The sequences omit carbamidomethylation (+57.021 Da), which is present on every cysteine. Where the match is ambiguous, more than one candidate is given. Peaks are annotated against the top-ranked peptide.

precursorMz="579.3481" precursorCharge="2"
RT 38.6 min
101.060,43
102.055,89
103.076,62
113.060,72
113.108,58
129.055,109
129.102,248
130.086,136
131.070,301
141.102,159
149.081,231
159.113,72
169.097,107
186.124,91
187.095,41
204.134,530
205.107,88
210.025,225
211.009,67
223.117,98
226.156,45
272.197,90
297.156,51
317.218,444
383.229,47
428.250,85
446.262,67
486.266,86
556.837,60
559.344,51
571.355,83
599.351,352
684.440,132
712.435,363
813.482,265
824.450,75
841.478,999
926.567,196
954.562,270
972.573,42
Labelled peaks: none made
Assignment: not identified

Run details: The peptides result from digestion with trypsin. Measured on Q Exactive (HCD).